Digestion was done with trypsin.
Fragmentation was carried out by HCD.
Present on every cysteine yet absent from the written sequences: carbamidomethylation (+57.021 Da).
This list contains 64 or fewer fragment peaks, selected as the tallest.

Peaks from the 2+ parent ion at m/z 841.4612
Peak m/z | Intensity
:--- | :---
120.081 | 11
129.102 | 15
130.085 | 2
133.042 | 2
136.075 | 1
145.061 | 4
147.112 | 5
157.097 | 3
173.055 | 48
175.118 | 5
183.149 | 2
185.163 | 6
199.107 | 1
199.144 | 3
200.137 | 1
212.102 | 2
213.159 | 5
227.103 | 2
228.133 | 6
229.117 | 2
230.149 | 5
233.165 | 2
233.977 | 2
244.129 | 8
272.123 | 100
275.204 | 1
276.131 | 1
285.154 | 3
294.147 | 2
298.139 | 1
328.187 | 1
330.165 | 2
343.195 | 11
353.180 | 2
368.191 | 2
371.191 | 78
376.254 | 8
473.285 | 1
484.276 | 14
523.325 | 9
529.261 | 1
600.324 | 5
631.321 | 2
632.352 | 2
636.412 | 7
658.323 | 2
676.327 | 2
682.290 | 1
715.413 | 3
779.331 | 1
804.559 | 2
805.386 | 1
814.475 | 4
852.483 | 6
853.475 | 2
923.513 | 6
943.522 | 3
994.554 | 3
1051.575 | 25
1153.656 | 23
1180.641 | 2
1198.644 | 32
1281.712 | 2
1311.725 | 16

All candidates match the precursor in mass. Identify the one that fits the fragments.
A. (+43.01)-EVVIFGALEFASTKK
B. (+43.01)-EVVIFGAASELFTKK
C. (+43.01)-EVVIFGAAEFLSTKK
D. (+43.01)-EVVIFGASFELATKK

It is B, (+43.01)-EVVIFGAASELFTKK.

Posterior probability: 0.99
Peak identities: immonium F at 120.081; y(1)-H2O at 129.102; y(1)-NH3 at 130.085; a(1) at 145.061; y(1) at 147.112; b(1) at 173.055; VI-CO internal at 185.163; VV internal at 199.144; VI internal at 213.159; TK internal at 230.149; a(2) at 244.129; b(2) at 272.123; y(2) at 275.204; FGA internal at 276.131; SEL internal at 330.165; a(3) at 343.195; b(3)-H2O at 353.180; b(3) at 371.191; y(3) at 376.254; b(4) at 484.276; y(4) at 523.325; y(5) at 636.412; y(7) at 852.483; y(8) at 923.513; y(9) at 994.554; y(10) at 1051.575; y(11)-H2O at 1180.641; y(11) at 1198.644; y(12) at 1311.725